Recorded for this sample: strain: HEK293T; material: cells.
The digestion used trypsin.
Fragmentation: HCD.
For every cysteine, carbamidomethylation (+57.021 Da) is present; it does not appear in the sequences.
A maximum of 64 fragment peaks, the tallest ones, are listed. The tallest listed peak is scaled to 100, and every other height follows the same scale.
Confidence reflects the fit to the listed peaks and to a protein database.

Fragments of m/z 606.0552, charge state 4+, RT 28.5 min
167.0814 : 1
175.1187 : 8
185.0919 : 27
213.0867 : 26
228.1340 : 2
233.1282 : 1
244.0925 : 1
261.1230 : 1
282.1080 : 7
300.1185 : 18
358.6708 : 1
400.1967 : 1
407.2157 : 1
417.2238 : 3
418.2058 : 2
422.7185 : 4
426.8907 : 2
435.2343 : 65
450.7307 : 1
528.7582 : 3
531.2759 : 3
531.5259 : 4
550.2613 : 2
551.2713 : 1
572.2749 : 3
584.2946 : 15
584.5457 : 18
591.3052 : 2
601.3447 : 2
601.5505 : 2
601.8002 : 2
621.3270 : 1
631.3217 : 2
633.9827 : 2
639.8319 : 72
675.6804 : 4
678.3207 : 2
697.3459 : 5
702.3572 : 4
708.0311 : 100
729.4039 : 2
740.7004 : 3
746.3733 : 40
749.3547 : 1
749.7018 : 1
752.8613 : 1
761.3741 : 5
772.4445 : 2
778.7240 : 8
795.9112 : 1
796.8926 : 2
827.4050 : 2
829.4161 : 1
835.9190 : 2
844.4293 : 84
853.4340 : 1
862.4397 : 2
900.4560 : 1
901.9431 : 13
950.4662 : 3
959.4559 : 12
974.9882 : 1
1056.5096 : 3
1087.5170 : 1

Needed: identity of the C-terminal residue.
That is arginine (R).

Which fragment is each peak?
175.1187 -> y1 +R, 435.2343 -> y3 +PY, 550.2613 -> y4 +D, 678.3207 -> y5 +Q, 749.3547 -> y6 +A, 862.4397 -> y7 +L, 591.3052 -> y9++ +YR, 639.8319 -> y10++ +P, 426.8907 -> y10+++, 697.3459 -> y11++ +D, 761.3741 -> y12++ +Q, 796.8926 -> y13++ +A, 853.4340 -> y14++ +L, 621.3270 -> y15+++ +R, 675.6804 -> y16+++ +Y, 708.0311 -> y17+++ +P, 531.2759 -> y17++++, 746.3733 -> y18+++ +D, 778.7240 -> y19+++ +P, 584.2946 -> y19++++, 185.0919 -> b2 +SP, 300.1185 -> b3 +D, 358.6708 -> b6++ +PYR, 829.4161 -> b7 +L, 900.4560 -> b8 +A, 450.7307 -> b8++, 572.2749 -> b10++ +QD, 749.7018 -> b19+++, 417.2238 -> y3-H2O, 418.2058 -> y3-NH3, 844.4293 -> y7-H2O, 422.7185 -> y7-H2O++, 631.3217 -> y10-NH3++, 752.8613 -> y12-NH3++, 167.0814 -> b2-H2O, 282.1080 -> b3-H2O, 601.5505 -> precursor-H2O++++, 601.8002 -> precursor-NH3++++, 213.0867 -> internal PD, 233.1282 -> internal PY-CO, 244.0925 -> internal QD, 261.1230 -> internal PY, 601.3447 -> internal PYRLA, 729.4039 -> internal PYRLAQ, 531.5259 -> y17++++ M+1, 584.5457 -> y19++++ M+1

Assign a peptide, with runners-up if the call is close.
#1 SPDPYRLAQDPYRLAQDPYR (99%)